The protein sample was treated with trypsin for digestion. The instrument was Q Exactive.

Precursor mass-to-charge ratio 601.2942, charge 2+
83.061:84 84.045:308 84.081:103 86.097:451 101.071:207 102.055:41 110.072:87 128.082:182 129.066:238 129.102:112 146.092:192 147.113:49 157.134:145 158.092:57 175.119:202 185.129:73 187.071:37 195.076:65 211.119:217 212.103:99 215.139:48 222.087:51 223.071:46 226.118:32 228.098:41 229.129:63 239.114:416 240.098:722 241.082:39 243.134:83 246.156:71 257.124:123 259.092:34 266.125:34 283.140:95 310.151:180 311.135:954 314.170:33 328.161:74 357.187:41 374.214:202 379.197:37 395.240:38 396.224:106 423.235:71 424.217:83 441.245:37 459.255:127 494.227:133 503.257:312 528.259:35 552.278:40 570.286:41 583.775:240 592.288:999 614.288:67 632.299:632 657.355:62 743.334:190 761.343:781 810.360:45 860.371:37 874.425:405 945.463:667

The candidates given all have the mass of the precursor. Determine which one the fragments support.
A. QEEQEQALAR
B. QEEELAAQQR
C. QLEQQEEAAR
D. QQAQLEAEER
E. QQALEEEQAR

Choose E, QQALEEEQAR. b and y ions with a match: 2 for A, 1 for B, 2 for C, 5 for D and 12 for E.

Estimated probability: 99%
Fragment assignments: imm. E-H2O (84.045); imm. L/I (86.097); a1 (101.071); imm. E (102.055); int. AL-CO (157.134); y1-NH3 (158.092); y1 (175.119); int. AL (185.129); int. LE-CO (215.139); a2 (229.129); b2-H2O (239.114); b2-NH3 (240.098); int. EE-H2O (241.082); int. LE (243.134); y2 (246.156); b2 (257.124); int. EE (259.092); b3-H2O (310.151); b3-NH3 (311.135); int. ALE (314.170); b3 (328.161); y3-NH3 (357.187); y3 (374.214); b4-H2O (423.235); b4-NH3 (424.217); b4 (441.245); y4 (503.257); y9-H2O++ (528.259); b5-H2O (552.278); b5 (570.286); precursor-H2O++ (592.288); y5-H2O (614.288); y5 (632.299); y6-H2O (743.334); y6 (761.343); b7-H2O (810.360); y7 (874.425); y8 (945.463)